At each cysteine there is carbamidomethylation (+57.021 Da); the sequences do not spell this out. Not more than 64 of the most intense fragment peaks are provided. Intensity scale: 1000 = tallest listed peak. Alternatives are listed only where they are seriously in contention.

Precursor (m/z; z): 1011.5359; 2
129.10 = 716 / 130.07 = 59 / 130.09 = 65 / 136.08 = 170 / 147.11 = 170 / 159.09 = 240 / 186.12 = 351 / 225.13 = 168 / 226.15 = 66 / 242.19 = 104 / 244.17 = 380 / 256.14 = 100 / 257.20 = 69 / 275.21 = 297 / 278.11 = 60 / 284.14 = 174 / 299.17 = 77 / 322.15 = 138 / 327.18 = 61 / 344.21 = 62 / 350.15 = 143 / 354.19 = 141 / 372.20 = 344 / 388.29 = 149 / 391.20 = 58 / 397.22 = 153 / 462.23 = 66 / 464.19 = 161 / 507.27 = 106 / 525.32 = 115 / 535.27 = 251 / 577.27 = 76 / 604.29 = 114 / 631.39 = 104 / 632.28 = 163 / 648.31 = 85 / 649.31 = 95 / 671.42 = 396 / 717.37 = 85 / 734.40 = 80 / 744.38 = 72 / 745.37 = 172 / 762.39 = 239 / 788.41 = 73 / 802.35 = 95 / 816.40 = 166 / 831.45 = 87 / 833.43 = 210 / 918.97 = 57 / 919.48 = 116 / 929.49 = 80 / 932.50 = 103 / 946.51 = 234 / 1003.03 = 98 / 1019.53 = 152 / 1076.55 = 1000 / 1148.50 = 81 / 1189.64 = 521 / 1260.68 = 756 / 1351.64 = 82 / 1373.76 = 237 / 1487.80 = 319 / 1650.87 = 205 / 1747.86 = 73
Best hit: GKWYNLAIGSTCPWLKK, firm, 99%
Precursor mass error: +0.8 ppm; Share of listed intensity explained: 88%; Bond coverage: 14 of 16; Protein match: Protein AMBP (AMBP, P02760); Position in protein: 42-58; Neutral mass: 2021.057 Da; Order not shown by the fragments: G1-K2, P13-W14
Peak labels: 129.10 is y1-H2O+ | 130.09 is y1-NH3+ | 136.08 is immonium Y | 147.11 is y1+ | 159.09 is immonium W | 186.12 is b2+ | 242.19 is internal LK | 256.14 is internal PW-CO | 257.20 is y2-H2O+ | 275.21 is y2+ | 278.11 is internal YN | 284.14 is internal PW | 299.17 is internal NLA | 322.15 is internal WY-CO | 344.21 is a3+ | 350.15 is internal WY | 354.19 is b3-H2O+ | 372.20 is b3+ | 388.29 is y3+ | 391.20 is internal YNL | 397.22 is internal PWL | 462.23 is internal YNLA | 464.19 is internal WYN | 507.27 is a4+ | 525.32 is internal PWLK | 535.27 is b4+ | 577.27 is internal WYNL | 632.28 is b5-NH3+ | 649.31 is b5+ | 671.42 is y5+ | 734.40 is a6+ | 744.38 is b6-H2O+ | 745.37 is b6-NH3+ | 762.39 is b6+ | 816.40 is b7-NH3+ | 831.45 is y6+ | 833.43 is b7+ | 918.97 is y15++ | 919.48 is y15++ isotope | 929.49 is b8-NH3+ | 932.50 is y7+ | 946.51 is b8+ | 1003.03 is prec-NH3++ | 1019.53 is y8+ | 1076.55 is y9+ | 1189.64 is y10+ | 1260.68 is y11+ | 1351.64 is b12+ | 1373.76 is y12+ | 1487.80 is y13+ | 1650.87 is y14+ | 1747.86 is b15+

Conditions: Organism: Homo sapiens. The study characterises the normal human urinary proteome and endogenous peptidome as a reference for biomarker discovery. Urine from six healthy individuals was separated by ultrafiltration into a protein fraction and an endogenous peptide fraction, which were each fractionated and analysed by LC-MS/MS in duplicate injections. Experimental condition: material: urine; clinical group: healthy; extract: protein fraction (ultrafiltration retentate, digested); fraction: fraction 7-9; method: LC-MS/MS, Q Exactive. Which fragmentation method? HCD.